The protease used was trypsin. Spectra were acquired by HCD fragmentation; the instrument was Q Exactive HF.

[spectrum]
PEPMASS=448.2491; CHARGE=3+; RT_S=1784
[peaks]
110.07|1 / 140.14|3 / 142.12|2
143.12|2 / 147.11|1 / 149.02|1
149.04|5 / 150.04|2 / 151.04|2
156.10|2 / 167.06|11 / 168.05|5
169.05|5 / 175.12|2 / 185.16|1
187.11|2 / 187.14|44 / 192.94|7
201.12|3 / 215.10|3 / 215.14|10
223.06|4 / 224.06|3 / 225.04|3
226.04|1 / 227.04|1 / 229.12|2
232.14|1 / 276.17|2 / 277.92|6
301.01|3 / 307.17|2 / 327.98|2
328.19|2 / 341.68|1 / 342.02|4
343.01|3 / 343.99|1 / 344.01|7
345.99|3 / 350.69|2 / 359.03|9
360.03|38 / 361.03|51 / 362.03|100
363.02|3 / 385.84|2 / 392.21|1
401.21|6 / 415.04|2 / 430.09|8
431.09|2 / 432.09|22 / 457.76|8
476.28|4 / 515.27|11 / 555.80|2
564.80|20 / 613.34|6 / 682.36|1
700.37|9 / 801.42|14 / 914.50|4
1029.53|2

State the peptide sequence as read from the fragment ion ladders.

The neutral mass is 1341.725 Da for the 3+ precursor at m/z 448.2491.

We read the y series from the C-terminus, starting from water plus a proton (19.018):
y1 175.12: +156.10 = R
y2 276.17: +101.05 = T
y ion 476.28: +200.11 = perhaps L/I + S, or T + V (order unknown)
y ion 613.34: +137.06 = H
y ion 700.37: +87.03 = S
y ion 801.42: +101.05 = T
y ion 914.50: +113.08 = L/I
y ion 1029.53: +115.03 = D
What remains between the final y ion and the whole peptide (MH+)? 313.20 = an open gap

That gives {313.20}DLTSH{200.11}TR; these steps do not settle the rest. L is written for L/I.

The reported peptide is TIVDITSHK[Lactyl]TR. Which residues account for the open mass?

TIV accounts for the 313.20 gap (calc. 313.200).
K[Lactyl] accounts for the 200.11 gap (calc. 200.116).
The peptide's calculated mass is 1341.725 Da.

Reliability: good
Assigned peaks: 187.14 a2, 564.80 y9 2+, 801.42 y6, 515.27 y8 2+, 215.14 b2, 700.37 y5, 457.76 y7 2+, 401.21 y6 2+, 613.34 y4, 476.28 y3, 914.50 y7, 1029.53 y8, 350.69 y5 2+, 175.12 y1, 328.19 int IVD, 307.17 y4 2+, 555.80 y9-H2O 2+, 276.17 y2, 341.68 y5-H2O 2+, 392.21 y6-H2O 2+, 682.36 y5-H2O, 110.07 immonium H